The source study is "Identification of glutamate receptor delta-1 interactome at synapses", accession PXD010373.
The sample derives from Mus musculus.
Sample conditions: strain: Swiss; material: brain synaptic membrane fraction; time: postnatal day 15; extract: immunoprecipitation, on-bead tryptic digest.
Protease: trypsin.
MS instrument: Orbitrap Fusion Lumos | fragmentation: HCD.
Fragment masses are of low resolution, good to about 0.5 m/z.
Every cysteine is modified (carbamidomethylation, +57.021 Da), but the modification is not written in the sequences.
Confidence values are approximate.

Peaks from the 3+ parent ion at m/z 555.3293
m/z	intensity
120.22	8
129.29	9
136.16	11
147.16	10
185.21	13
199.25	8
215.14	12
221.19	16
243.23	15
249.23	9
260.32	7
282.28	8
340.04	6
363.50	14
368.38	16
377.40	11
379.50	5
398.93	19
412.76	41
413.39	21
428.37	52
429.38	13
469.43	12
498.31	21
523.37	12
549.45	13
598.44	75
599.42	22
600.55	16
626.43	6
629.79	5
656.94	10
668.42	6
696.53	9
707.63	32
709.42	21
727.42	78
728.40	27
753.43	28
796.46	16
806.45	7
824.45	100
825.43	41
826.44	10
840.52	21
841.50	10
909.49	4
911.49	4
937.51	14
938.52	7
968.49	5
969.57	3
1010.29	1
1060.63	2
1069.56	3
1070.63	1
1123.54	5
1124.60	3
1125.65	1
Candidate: LREVPTGALEGLPALK
Confidence: very strong
PTMs: none | Error: -0.5 ppm | Matched intensity: 71% | Cleavages seen: 11 of 15 | Source protein: Chondroadherin-like protein (Chadl, E9Q7T7) | Position in protein: 580-595 | Observed mass: 1662.966 Da
Ion assignments:
147.16 y(1)+
243.23 y(2)-NH3+
260.32 y(2)+
377.40 b(7)++
412.76 b(8)++
428.37 y(4)+
429.38 y(4)+ iso1
469.43 b(9)++
498.31 b(4)+
523.37 y(5)-H2O+
549.45 prec-H2O+++
598.44 y(6)+
599.42 y(6)+ iso1
668.42 a(6)+
696.53 b(6)+
709.42 y(7)-H2O+
727.42 y(7)+
728.40 y(7)+ iso1
753.43 b(7)+
806.45 b(8)-H2O+
824.45 b(8)+
825.43 b(8)+ iso1
840.52 y(8)+
841.50 y(8)+ iso1
911.49 y(9)+
937.51 b(9)+
938.52 b(9)+ iso1
968.49 y(10)+
969.57 y(10)+ iso1
1069.56 y(11)+
1070.63 y(11)+ iso1
1123.54 b(11)+
1124.60 b(11)+ iso1